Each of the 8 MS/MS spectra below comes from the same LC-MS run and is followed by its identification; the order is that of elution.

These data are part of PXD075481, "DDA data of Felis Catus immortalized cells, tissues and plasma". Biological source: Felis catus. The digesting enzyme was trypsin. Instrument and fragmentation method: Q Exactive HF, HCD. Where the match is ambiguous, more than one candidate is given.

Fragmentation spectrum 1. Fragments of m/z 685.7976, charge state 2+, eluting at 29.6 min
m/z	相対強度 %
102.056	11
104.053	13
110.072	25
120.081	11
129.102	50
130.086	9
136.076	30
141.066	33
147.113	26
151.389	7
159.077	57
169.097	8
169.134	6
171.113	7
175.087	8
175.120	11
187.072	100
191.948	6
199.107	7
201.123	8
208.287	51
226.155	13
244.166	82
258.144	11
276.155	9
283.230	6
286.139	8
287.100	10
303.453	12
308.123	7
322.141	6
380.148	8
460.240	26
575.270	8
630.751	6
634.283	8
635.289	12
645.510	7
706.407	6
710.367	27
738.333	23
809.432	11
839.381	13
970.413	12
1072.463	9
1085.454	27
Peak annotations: 102.056 -> immonium E, 104.053 -> immonium M, 129.102 -> y1-H2O, 130.086 -> y1-NH3, 136.076 -> immonium Y, 147.113 -> y1, 159.077 -> a2, 187.072 -> b2, 226.155 -> y2-H2O, 244.166 -> y2, 258.144 -> a3, 286.139 -> b3, 380.148 -> internal TYD, 460.240 -> y4, 575.270 -> y5, 738.333 -> y6, 839.381 -> y7, 970.413 -> y8, 1085.454 -> y9
Putative IDs:
  GEVDMTYDSEPK - 0.99
Protein match: Nudix hydrolase domain-containing protein (NUDT15, A0ABI7ZE40)
Organism: Felis catus
Measured neutral mass: 1369.581 Da
Residues whose order the peaks leave open: G1-E2, S9-E10

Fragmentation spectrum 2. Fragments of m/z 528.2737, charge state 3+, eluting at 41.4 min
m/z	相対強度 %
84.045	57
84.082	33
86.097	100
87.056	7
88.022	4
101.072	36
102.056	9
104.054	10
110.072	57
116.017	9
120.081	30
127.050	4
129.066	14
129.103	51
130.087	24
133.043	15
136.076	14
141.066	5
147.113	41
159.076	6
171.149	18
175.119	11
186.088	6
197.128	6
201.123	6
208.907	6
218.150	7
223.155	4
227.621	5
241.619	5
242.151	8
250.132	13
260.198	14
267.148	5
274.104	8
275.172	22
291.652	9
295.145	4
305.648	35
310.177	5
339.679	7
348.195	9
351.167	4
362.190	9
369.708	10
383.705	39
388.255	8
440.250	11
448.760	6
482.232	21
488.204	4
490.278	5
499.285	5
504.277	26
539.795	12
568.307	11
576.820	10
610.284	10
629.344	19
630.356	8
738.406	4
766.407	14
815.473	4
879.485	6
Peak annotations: 84.045 -> immonium Q-NH3, 84.082 -> immonium K-NH3, 86.097 -> immonium L/I, 101.072 -> immonium Q, 104.054 -> immonium M, 110.072 -> immonium H, 129.103 -> y1-H2O, 130.087 -> y1-NH3, 147.113 -> y1, 241.619 -> b4++, 260.198 -> y2, 274.104 -> internal SAD, 305.648 -> b5++, 362.190 -> b6++, 482.232 -> b4, 610.284 -> b5
Putative IDs:
  MRGHQLLSADVDIK - 0.90
Protein match: Vesicle-fusing ATPase (NSF, A0ABI7Y1H0)
Organism: Felis catus
Measured neutral mass: 1581.799 Da
Residues whose order the peaks leave open: M1-H4, L7-D12

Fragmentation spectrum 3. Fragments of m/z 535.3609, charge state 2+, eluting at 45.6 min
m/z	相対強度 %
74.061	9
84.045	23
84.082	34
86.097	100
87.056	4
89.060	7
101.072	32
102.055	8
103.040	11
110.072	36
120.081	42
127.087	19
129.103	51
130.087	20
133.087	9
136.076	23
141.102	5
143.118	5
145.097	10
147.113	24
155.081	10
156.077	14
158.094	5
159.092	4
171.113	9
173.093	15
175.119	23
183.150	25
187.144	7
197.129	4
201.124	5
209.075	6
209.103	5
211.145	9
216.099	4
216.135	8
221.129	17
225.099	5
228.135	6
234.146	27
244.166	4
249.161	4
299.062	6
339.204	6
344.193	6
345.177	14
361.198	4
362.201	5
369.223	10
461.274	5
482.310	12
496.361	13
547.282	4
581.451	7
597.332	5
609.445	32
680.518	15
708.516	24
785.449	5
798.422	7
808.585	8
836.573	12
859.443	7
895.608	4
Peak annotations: 84.045 -> immonium Q-NH3, 84.082 -> immonium K-NH3, 86.097 -> immonium L/I, 101.072 -> immonium Q, 129.103 -> y1-H2O, 130.087 -> y1-NH3, 147.113 -> y1, 216.135 -> y2-H2O, 234.146 -> y2, 344.193 -> y3-H2O, 345.177 -> y3-NH3, 362.201 -> y3, 461.274 -> y4, 496.361 -> b4, 581.451 -> a5, 609.445 -> b5, 680.518 -> a6, 708.516 -> b6, 836.573 -> b7, 895.608 -> y8-H2O
Putative IDs:
  RLLLLVQSK - 0.99
Protein match: CARD domain-containing protein (NOL3, A0ABI7W7I4)
Organism: Felis catus
Measured neutral mass: 1068.707 Da
Residues whose order the peaks leave open: R1-L4

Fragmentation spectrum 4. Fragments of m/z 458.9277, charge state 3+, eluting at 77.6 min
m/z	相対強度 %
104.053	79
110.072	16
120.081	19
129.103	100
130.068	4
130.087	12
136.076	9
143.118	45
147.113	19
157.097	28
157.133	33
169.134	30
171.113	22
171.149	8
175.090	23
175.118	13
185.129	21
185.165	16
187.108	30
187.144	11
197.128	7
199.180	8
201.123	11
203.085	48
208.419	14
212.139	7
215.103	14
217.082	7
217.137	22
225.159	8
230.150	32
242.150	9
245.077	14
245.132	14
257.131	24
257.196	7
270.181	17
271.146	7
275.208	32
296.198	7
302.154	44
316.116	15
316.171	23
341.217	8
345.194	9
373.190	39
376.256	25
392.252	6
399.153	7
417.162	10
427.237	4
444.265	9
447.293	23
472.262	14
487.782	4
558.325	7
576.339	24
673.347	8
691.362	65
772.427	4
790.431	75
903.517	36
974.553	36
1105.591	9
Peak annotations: 104.053 -> immonium M, 129.103 -> a2, 130.087 -> y1-NH3, 143.118 -> internal GL-CO, 147.113 -> y1, 157.097 -> b2, 157.133 -> internal AI-CO, 171.113 -> internal GL, 175.090 -> internal MA-CO, 185.129 -> internal AI, 187.108 -> internal VD-CO, 203.085 -> internal MA, 212.139 -> internal TK-H2O, 215.103 -> internal VD, 217.082 -> internal DE-CO, 217.137 -> internal LM-CO, 230.150 -> internal TK, 245.077 -> internal DE, 245.132 -> internal LM, 257.196 -> y2-H2O, 270.181 -> b3, 275.208 -> y2, 302.154 -> internal GLM, 316.116 -> internal DEA, 316.171 -> internal LMA, 373.190 -> internal GLMA, 376.256 -> y3, 417.162 -> internal DEAT, 444.265 -> a5, 447.293 -> y4, 472.262 -> b5, 487.782 -> y9++, 558.325 -> y5-H2O, 576.339 -> y5, 673.347 -> y6-H2O, 691.362 -> y6, 772.427 -> y7-H2O, 790.431 -> y7, 903.517 -> y8, 974.553 -> y9, 1105.591 -> y10
Putative IDs:
  VGLMAIVDEATKK - 0.99
Protein match: Apolipoprotein A-I (APOA1, A0ABI7YH13)
Organism: Felis catus
Measured neutral mass: 1373.761 Da
Residues whose order the peaks leave open: V1-G2

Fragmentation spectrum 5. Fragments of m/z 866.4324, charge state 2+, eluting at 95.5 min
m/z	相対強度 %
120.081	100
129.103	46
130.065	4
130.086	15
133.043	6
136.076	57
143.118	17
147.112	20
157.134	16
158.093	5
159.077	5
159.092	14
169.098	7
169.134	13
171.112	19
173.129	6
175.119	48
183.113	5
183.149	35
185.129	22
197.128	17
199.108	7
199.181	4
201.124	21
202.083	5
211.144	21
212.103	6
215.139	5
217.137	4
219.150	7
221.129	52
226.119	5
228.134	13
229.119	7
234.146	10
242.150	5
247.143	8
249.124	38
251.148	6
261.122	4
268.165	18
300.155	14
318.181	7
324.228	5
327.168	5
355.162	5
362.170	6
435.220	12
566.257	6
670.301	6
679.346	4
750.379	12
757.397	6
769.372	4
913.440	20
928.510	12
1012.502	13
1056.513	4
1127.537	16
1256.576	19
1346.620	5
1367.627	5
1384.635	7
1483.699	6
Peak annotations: 120.081 -> immonium F, 136.076 -> immonium Y, 158.093 -> y1-NH3, 175.119 -> y1, 201.124 -> internal VE-CO, 219.150 -> internal FV-CO, 221.129 -> a2, 228.134 -> internal VQ, 229.119 -> internal VE, 247.143 -> internal FV, 249.124 -> b2, 679.346 -> y5, 750.379 -> y6, 913.440 -> y7, 1012.502 -> y8, 1127.537 -> y9, 1256.576 -> y10, 1367.627 -> y11-NH3, 1384.635 -> y11, 1483.699 -> y12
Putative IDs:
  TFVQEDVYAEFVER - 0.99
Protein match: Aldehyde dehydrogenase domain-containing protein (ALDH2, A0ABI8ADG5)
Organism: Felis catus
Measured neutral mass: 1730.850 Da
Residues whose order the peaks leave open: T1-F2, E10-E13

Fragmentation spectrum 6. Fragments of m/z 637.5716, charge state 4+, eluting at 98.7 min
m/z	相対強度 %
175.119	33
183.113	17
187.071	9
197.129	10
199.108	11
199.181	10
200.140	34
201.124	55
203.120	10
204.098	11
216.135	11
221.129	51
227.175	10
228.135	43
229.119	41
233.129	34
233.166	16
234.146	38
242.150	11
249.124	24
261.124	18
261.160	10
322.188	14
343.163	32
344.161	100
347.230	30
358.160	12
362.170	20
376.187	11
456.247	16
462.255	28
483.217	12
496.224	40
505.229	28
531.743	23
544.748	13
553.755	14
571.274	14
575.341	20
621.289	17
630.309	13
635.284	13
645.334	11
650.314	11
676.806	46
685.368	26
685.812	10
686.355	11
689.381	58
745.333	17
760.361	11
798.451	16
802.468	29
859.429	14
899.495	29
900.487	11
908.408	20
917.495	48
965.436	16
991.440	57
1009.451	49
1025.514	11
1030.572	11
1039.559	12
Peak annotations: 183.113 -> internal LS-H2O, 199.108 -> internal TP, 200.140 -> a2, 201.124 -> internal LS, 216.135 -> y2-H2O, 221.129 -> internal TF-CO, 228.135 -> b2, 229.119 -> internal LD, 233.129 -> internal PY-CO, 233.166 -> internal FL-CO, 234.146 -> y2, 242.150 -> internal LQ, 249.124 -> internal TF, 261.124 -> internal PY, 261.160 -> internal FL, 343.163 -> internal DLN, 344.161 -> internal YTP-H2O, 347.230 -> y3, 362.170 -> internal YTP, 376.187 -> internal FLD, 456.247 -> internal LDLN, 462.255 -> y4, 496.224 -> b8-H2O++, 505.229 -> b8++, 544.748 -> b9-H2O++, 553.755 -> b9++, 575.341 -> y5, 630.309 -> b5, 635.284 -> b10++, 676.806 -> b11-H2O++, 685.812 -> b11++, 689.381 -> y6, 745.333 -> b6, 802.468 -> y7, 899.495 -> y8-H2O, 908.408 -> b7, 917.495 -> y8, 991.440 -> b8-H2O, 1009.451 -> b8, 1030.572 -> y9
Putative IDs:
  NLQHHDYTPYTFLDLNLDLSK - 0.99
Protein match: NADH dehydrogenase [ubiquinone] flavoprotein 3, mitochondrial (NDUFV3, A0ABI7ZLT0)
Organism: Felis catus
Measured neutral mass: 2546.257 Da
Residues whose order the peaks leave open: N1-L2, Q3-H5, S20-K21

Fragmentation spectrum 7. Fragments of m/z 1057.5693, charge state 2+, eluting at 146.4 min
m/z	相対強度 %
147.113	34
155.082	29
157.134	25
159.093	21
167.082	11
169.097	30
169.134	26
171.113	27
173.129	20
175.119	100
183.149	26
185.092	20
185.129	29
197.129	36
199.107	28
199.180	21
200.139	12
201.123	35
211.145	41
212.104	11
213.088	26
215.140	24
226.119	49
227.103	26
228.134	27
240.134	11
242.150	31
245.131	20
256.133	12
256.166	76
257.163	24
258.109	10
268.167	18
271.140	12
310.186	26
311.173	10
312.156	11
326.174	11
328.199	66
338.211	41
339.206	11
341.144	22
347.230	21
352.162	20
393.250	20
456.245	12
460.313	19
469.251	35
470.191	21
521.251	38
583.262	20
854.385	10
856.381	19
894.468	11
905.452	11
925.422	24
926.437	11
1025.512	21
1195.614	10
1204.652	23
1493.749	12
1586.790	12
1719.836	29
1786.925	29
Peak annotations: 147.113 -> y1, 240.134 -> b3-NH3, 257.163 -> b3, 310.186 -> b4-H2O, 311.173 -> b4-NH3, 328.199 -> b4, 347.230 -> y3, 460.313 -> y4, 1204.652 -> y11, 1786.925 -> y16
Putative IDs:
  AGKAPQDEIDSAVQMLLSLK - 0.90
Protein match: Tryptophan--tRNA ligase, cytoplasmic (WARS1, A0ABI7XNA1)
Organism: Felis catus
Measured neutral mass: 2113.124 Da
Residues whose order the peaks leave open: A1-K3, P5-I9, D10-L16, S18-L19

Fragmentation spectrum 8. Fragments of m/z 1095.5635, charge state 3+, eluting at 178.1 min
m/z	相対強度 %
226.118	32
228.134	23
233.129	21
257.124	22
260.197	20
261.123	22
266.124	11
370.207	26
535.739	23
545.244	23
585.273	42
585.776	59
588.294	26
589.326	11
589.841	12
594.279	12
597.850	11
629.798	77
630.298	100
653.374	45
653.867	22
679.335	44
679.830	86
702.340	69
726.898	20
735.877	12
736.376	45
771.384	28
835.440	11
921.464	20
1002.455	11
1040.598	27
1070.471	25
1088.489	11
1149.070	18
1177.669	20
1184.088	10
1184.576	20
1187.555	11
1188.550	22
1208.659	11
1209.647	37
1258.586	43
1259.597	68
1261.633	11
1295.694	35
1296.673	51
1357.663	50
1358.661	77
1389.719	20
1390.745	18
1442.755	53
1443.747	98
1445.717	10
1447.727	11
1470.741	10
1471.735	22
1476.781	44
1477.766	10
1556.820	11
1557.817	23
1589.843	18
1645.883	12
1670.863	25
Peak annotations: 260.197 -> y2, 589.326 -> b10++, 653.374 -> b11++, 726.898 -> b12++, 1040.598 -> b9, 1177.669 -> b10, 1184.088 -> b21++, 1447.727 -> y12
Putative IDs:
  KRLEEASLLHQFQADADDIDAWMLDILK - 0.90
Protein match: Spectrin beta chain (SPTBN1, A0ABI7VQT8)
Organism: Felis catus
Measured neutral mass: 3283.669 Da
Residues whose order the peaks leave open: K1-L9, Q13-A16, D17-A21, W22-I26, L27-K28